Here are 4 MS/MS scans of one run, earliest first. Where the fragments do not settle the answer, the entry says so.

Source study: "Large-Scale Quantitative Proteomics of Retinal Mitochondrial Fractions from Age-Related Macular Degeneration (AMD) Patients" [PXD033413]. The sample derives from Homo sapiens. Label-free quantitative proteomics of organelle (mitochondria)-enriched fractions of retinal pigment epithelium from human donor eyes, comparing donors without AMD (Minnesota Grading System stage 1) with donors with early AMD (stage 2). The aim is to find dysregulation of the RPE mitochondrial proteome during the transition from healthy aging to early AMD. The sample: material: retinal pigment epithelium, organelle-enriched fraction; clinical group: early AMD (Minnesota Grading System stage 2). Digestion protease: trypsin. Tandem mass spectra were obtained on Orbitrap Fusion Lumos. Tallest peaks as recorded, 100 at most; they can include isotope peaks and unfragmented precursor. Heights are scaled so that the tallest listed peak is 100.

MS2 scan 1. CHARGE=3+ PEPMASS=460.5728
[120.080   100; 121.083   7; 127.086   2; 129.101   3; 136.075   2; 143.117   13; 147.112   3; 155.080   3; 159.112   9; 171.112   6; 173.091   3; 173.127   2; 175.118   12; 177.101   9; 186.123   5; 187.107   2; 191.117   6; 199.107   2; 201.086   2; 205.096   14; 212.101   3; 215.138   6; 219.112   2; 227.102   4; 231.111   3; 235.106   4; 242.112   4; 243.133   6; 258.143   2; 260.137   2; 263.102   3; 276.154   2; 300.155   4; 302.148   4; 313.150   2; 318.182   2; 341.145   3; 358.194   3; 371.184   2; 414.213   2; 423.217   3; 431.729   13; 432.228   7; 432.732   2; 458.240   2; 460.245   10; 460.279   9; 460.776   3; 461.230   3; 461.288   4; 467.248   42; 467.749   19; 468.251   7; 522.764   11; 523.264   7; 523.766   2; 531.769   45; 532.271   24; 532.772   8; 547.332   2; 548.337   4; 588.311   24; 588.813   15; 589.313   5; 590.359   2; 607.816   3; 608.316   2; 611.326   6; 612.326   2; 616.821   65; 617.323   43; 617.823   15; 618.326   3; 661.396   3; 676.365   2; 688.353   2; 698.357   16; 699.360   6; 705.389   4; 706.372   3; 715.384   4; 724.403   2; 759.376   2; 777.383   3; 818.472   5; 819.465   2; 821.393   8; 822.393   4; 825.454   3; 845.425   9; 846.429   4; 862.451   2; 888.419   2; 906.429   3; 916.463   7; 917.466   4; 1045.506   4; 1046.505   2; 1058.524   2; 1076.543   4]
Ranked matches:
1. FGLEAFSD[-18.0106]SLRR (confidence 0.65)
2. FGLEAFSDS[-18.0106]LRR (confidence 0.20)
The doubt is over which residue is modified.
What each peak is for the first candidate: imm. F at 120.080, imm. F isotope at 121.083, int GL-CO at 143.117, int GL at 171.112, int EA-CO at 173.091, y1 at 175.118, a2 at 177.101, int AF-CO at 191.117, int EA at 201.086, b2 at 205.096, int LE-CO at 215.138, int AF at 219.112, int FS at 235.106, int LE at 243.133, int GLE at 300.155, b3 at 318.182, y6(2+) at 358.194, y7-NH3(2+) at 423.217, y7(2+) at 431.729, y7(2+) isotope at 432.228, y7(2+) 2nd isotope at 432.732, y8-H2O(2+) at 458.240, y8(2+) at 467.248, y8(2+) isotope at 467.749, y8(2+) 2nd isotope at 468.251, y9-H2O(2+) at 522.764, y9-H2O(2+) isotope at 523.264, y9-H2O(2+) 2nd isotope at 523.766, y9(2+) at 531.769, y9(2+) isotope at 532.271, y9(2+) 2nd isotope at 532.772, y10(2+) at 588.311, y10(2+) isotope at 588.813, y10(2+) 2nd isotope at 589.313, y11-H2O(2+) at 607.816, y11-H2O(2+) isotope at 608.316, y5-NH3 at 611.326, y5-NH3 isotope at 612.326, y11(2+) at 616.821, y11(2+) isotope at 617.323, y11(2+) 2nd isotope at 617.823, y11(2+) 3rd isotope at 618.326, y6-NH3 at 698.357, y6-NH3 isotope at 699.360, y6 at 715.384, y7-NH3 at 845.425, y7-NH3 isotope at 846.429, y7 at 862.451, y8-NH3 at 916.463, y8-NH3 isotope at 917.466, y9-NH3 at 1045.506, y9-NH3 isotope at 1046.505

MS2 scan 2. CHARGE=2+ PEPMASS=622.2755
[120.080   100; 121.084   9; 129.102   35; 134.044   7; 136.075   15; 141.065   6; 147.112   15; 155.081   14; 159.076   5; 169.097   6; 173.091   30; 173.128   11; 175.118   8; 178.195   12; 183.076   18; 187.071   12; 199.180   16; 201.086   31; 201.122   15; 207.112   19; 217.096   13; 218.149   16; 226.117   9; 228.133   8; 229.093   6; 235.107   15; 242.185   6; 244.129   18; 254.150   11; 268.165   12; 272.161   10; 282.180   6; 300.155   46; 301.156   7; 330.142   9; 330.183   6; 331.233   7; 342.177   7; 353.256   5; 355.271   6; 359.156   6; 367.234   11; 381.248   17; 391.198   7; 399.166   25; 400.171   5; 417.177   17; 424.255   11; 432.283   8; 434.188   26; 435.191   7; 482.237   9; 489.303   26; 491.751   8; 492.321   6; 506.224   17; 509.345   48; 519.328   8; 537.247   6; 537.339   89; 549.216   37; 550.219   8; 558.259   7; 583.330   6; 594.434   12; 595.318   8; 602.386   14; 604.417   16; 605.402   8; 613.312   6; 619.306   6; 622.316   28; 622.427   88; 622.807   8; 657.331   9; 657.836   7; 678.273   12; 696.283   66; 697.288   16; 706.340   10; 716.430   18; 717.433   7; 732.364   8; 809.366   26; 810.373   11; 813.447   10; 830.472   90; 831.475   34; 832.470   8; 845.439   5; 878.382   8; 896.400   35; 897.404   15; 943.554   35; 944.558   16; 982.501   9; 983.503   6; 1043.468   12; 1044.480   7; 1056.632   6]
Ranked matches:
1. EAFSLFDKDGD (confidence 0.99)
Molecular formula: C55H78N12O21
Precursor error: -3.2 ppm
Specificity: one end was not made by the enzyme
What each peak is: imm. F at 120.080, imm. F isotope at 121.084, y1 at 134.044, a2 at 173.091, b2-H2O at 183.076, b2 at 201.086, b3-H2O at 330.142, int DKD at 359.156, int FDK at 391.198, b4-H2O at 417.177, y4 at 434.188, y4 isotope at 435.191, int FDKD at 506.224, y5 at 549.216, y5 isotope at 550.219, y6-H2O at 678.273, y6 at 696.283, y6 isotope at 697.288, y7 at 809.366, y7 isotope at 810.373, y8-H2O at 878.382, y8 at 896.400, y8 isotope at 897.404, y9 at 1043.468, y9 isotope at 1044.480

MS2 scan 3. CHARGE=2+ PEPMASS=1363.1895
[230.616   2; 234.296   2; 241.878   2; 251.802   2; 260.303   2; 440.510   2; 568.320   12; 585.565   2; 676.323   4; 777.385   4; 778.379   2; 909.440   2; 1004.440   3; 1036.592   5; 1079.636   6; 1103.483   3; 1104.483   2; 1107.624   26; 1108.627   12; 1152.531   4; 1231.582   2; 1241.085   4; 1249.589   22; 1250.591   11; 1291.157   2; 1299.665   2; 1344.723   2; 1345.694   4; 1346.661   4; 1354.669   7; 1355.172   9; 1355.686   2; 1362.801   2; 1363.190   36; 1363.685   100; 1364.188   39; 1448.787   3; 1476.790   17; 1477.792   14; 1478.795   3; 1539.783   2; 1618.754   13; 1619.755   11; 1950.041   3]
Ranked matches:
1. RKPADLQNLAPGTNPPFMTFD[-18.0106]GEVK (confidence 0.30)
What each peak is: b5 at 568.320, y6 at 676.323, y7 at 777.385, b9 at 1036.592, a10 at 1079.636, b10 at 1107.624, b10 isotope at 1108.627, y10 at 1152.531, y11-H2O at 1231.582, y11 at 1249.589, y11 isotope at 1250.591, b13-H2O at 1344.723, precursor-NH3(2+) at 1354.669, precursor-NH3(2+) isotope at 1355.172, precursor(2+) at 1363.190, precursor(2+) isotope at 1363.685, precursor(2+) 2nd isotope at 1364.188, a14 at 1448.787, b14 at 1476.790, b14 isotope at 1477.792, b14 2nd isotope at 1478.795, y15 at 1618.754, y15 isotope at 1619.755

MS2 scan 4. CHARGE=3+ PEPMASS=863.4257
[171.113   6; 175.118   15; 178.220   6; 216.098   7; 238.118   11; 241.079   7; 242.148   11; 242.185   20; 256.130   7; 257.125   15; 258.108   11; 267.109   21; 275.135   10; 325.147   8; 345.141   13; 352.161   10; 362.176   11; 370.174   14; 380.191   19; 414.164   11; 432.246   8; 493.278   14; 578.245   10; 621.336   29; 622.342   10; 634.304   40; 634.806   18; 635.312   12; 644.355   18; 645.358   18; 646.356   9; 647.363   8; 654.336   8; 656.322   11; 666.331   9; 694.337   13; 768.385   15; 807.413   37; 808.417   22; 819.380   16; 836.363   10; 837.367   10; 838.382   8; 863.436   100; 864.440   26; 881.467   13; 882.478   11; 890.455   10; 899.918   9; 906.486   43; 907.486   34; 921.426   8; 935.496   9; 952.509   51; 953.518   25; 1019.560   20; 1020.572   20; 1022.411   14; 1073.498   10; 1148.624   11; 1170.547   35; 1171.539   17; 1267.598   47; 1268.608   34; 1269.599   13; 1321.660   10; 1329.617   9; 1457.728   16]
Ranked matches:
1. KPADLQ[+0.9840]NLAPGTNPPFMTFDGEVK (confidence 0.50)
2. KPADLQN[+0.9840]LAPGTNPPFMTFDGEVK (confidence 0.35)
The doubt is over which residue is modified.
What each peak is for the first candidate: int PGT-H2O at 238.118, int PGT at 256.130, y4 at 432.246, y11(2+) at 634.304, y11(2+) isotope at 634.806, y11(2+) 2nd isotope at 635.312, b6 at 654.336, y6 at 694.337, b7 at 768.385, b8 at 881.467, b8 isotope at 882.478, b9 at 952.509, b9 isotope at 953.518, y9 at 1073.498, y10 at 1170.547, y11 at 1267.598, y11 isotope at 1268.608, b13 at 1321.660